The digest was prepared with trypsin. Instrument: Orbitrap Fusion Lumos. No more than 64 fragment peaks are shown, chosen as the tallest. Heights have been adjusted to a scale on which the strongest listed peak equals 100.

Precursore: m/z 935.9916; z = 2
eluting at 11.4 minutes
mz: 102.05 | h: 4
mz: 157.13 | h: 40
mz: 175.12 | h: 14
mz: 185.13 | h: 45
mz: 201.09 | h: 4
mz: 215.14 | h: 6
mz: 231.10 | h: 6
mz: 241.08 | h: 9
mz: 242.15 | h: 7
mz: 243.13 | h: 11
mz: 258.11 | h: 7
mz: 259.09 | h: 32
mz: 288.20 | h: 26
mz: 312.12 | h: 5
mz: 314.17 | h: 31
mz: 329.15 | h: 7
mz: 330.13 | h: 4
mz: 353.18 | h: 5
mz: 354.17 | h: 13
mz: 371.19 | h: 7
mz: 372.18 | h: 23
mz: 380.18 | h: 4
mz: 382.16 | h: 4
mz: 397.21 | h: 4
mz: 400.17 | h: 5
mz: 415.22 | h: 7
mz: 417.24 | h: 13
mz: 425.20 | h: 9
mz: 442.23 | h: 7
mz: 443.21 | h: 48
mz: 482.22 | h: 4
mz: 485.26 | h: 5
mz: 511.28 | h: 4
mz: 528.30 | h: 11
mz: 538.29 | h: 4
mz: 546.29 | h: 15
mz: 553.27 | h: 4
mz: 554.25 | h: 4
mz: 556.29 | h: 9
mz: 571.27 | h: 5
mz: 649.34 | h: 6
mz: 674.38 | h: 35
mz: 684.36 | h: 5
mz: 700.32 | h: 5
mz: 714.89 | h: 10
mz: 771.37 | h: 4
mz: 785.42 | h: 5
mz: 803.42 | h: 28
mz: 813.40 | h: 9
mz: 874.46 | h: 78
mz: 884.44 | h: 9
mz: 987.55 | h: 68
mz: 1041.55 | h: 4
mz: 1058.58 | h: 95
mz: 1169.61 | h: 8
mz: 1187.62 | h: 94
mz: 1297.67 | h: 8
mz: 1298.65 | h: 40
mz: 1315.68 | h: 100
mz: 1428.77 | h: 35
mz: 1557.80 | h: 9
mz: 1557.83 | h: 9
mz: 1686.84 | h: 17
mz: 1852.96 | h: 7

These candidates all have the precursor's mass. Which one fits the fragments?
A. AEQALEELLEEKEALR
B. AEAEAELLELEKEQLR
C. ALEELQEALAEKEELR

C, that is, ALEELQEALAEKEELR.

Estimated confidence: very strong, 99%
Explained peaks: y1 = 175.12, y2 = 288.20, y3 = 417.24, y4 = 546.29, y5 = 674.38, y6 = 803.42, y7 = 874.46, y8 = 987.55, y9 = 1058.58, y10 = 1187.62, y11 = 1315.68, y12 = 1428.77, y12²⁺ = 714.89, y13 = 1557.80, y14 = 1686.84, b2 = 185.13, b3 = 314.17, b4 = 443.21, b5 = 556.29, b6 = 684.36, b7 = 813.40, b8 = 884.44, y6-H2O = 785.42, y9-NH3 = 1041.55, y10-H2O = 1169.61, y11-H2O = 1297.67, y11-NH3 = 1298.65, y11-H2O²⁺ = 649.34, b4-H2O = 425.20, b5-H2O = 538.29, a2 = 157.13, a4 = 415.22, a5 = 528.30, int. EA = 201.09, int. LE-CO = 215.14, int. EE-CO = 231.10, int. EE-H2O = 241.08, int. LQ = 242.15, int. LE = 243.13, int. QE = 258.11, int. EE = 259.09, int. QEA = 329.15, int. ELQ-H2O = 353.18, int. LEE-H2O = 354.17, int. ELQ = 371.19, int. LEE = 372.18, int. LQEA = 442.23, int. LEEL = 485.26, imm(E) = 102.05